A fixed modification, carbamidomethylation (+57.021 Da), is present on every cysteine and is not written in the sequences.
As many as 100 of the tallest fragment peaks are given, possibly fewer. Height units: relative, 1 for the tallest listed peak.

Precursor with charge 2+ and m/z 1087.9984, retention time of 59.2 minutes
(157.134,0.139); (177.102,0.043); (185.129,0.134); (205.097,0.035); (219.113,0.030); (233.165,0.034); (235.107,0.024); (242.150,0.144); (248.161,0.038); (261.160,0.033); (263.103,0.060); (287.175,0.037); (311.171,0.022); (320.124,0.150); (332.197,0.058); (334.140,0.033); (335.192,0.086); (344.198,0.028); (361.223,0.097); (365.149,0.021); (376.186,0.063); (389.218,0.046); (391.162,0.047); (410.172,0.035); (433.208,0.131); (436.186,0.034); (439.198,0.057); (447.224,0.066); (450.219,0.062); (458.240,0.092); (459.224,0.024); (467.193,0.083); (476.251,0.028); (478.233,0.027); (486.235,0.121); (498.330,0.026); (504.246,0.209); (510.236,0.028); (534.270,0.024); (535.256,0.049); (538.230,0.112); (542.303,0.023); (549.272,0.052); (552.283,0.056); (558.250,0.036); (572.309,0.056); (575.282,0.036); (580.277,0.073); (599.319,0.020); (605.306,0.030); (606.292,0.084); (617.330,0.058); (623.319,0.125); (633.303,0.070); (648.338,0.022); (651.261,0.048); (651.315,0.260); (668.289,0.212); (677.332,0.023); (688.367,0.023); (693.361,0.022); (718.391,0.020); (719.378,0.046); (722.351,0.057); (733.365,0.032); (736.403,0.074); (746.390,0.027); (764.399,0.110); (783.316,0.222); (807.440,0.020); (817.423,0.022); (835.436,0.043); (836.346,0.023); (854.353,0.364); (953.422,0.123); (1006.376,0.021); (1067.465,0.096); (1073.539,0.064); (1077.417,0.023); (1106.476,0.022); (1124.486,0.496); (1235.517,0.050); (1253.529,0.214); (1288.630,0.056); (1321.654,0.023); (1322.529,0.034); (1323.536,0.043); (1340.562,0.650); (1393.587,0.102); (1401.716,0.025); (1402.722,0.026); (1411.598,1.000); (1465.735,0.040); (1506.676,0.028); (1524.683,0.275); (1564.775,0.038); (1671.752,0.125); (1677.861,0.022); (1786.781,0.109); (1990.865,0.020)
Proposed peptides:
1. ALGFDFIASEGNVADW[Dioxidation]DSTK 0.90
Calculated mass: 2173.9804 Da
Error: +0.9 ppm
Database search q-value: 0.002
From protein: Acetoacetyl-CoA reductase (phaB, P14697)
Organism: Cupriavidus necator
Precursor neutral mass: 2173.982 Da
Order not shown by the fragments: A1-L2, T19-K20
Fragment ions:
  157.134 a2
  177.102 internal-GF-CO
  185.129 b2
  205.097 internal-GF
  233.165 internal-FI-CO
  235.107 internal-FD-CO
  242.150 b3
  248.161 y2
  261.160 internal-FI
  263.103 internal-FD
  320.124 internal-GFD
  332.197 internal-FIA
  335.192 y3
  361.223 a4
  376.186 internal-DFI
  389.218 b4
  410.172 internal-FDF
  433.208 internal-LGFD
  447.224 internal-DFIA
  450.219 y4
  467.193 internal-GFDF
  476.251 a5
  486.235 b5-H2O
  504.246 b5
  623.319 a6
  633.303 b6-H2O
  651.261 y5-NH3
  651.315 b6
  668.289 y5
  736.403 a7
  746.390 b7-H2O
  764.399 b7
  783.316 y6
  807.440 a8
  817.423 b8-H2O
  835.436 b8
  836.346 y7-H2O
  854.353 y7
  953.422 y8
  1067.465 y9
  1106.476 y10-H2O
  1124.486 y10
  1235.517 y11-H2O
  1253.529 y11
  1321.654 b13
  1323.536 y12-NH3
  1340.562 y12
  1393.587 y13-H2O
  1411.598 y13
  1506.676 y14-H2O
  1524.683 y14
  1671.752 y15
  1786.781 y16
  1990.865 y18

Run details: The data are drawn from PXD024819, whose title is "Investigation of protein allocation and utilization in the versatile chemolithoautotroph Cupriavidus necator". The sample comes from Cupriavidus necator H16. The sample: strain: H16 (DSM 428); genome: GCA_000009285.2; material: whole cells; setting: chemostat steady state; medium: minimal medium, ammonium limitation (fructose carbon source); dilution rate: 0.25 per hour. Proteolytic enzyme: trypsin. Instrument and fragmentation method: Q Exactive HF, HCD.